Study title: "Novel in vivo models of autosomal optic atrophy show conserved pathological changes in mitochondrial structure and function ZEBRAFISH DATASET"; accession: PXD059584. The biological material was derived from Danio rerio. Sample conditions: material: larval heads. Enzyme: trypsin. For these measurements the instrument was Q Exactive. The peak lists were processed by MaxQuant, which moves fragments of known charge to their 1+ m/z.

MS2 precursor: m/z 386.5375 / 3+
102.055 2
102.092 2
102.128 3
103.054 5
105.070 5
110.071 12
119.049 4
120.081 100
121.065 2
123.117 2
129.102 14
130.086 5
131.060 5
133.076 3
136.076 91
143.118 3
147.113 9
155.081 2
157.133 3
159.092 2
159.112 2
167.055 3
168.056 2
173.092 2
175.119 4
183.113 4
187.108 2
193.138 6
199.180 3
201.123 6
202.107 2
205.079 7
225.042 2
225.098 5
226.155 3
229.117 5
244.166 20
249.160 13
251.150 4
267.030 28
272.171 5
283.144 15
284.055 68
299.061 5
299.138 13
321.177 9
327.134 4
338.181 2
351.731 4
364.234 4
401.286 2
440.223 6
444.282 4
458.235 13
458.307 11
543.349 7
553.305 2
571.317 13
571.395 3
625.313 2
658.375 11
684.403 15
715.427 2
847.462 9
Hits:
1. FYYLIHSSK (prob. 99%)
Molecular formula: C57H80N12O14
Precursor mass error: -0.9 ppm
Cleavages seen: 6 of 8
Organism: Danio rerio
Order taken from the database: F1-Y2
Explained peaks:
* 110.07 = immonium H
* 120.08 = immonium F
* 129.10 = y1-H2O
* 130.09 = y1-NH3
* 136.08 = immonium Y
* 147.11 = y1
* 225.10 = int(HS)
* 251.15 = int(IH)
* 283.14 = a2
* 299.14 = int(YY-CO)
* 321.18 = y3
* 327.13 = int(YY)
* 338.18 = int(IHS)
* 364.23 = int(LIH)
* 440.22 = y4-H2O
* 458.24 = y4
* 553.31 = y5-H2O
* 571.32 = y5
* 684.40 = y6
* 847.46 = y7